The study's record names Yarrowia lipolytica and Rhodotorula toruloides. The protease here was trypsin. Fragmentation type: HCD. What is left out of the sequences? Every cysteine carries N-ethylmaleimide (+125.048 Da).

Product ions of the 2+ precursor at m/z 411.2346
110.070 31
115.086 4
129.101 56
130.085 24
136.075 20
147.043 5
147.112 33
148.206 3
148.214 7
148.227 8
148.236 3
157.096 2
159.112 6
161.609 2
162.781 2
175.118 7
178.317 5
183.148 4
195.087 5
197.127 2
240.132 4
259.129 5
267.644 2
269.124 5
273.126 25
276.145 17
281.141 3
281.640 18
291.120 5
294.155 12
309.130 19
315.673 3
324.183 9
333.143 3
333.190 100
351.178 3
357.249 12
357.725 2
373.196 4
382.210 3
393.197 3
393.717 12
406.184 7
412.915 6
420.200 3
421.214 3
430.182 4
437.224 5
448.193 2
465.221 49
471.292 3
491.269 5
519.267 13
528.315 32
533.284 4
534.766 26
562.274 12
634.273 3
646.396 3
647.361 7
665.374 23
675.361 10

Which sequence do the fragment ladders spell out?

The neutral mass of the precursor (m/z 411.2346, 2+) is 820.455 Da.

Here is the y series, read from the C-terminus and starting from water plus a proton (19.018):
y1 147.112: +128.094 = K
y3 357.249: +210.137 = perhaps L/I + P (order unknown)
y4 471.292: +114.043 = N
y5 528.315: +57.023 = G
y6 665.374: +137.059 = H
Spacing between the final y ion and MH+: 156.09 = perhaps R, or G + V (order unknown)

b ions: N-terminus first, starting mass one proton (1.007):
b ion 157.096: +156.089 = perhaps R, or G + V (order unknown)
b ion 294.155: +137.059 = H
b ion 351.178: +57.023 = G
b ion 465.221: +114.043 = N
b ion 562.274: +97.053 = P
b ion 675.361: +113.087 = L/I
The gap from the last b ion to the whole peptide (MH+, less water) is 128.09, which corresponds to K

What the steps support is <gap 156.089>HGNPLK; they leave the rest open. Each L may be isoleucine.

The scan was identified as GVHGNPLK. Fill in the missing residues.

- GV: calculated 156.090, observed 156.089
The whole peptide comes to 820.456 Da, against 820.455 measured.

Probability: 0.99
Fragment matches: 333.190: y6^2, 129.101: a2, 465.221: b5, 147.112: y1, 528.315: y5, 110.070: Imm-H, 273.126: b6-NH3^2, 130.085: y1-NH3, 665.374: y6, 309.130: internal HGN, 281.640: b6^2, 276.145: b3-H2O, 294.155: b3, 562.274: b6, 357.249: y3, 675.361: b7, 406.184: internal HGNP, 647.361: a7, 437.224: a5, 269.124: internal GNP, 195.087: internal HG, 351.178: b4, 382.210: internal GNPL, 471.292: y4, 448.193: b5-NH3, 157.096: b2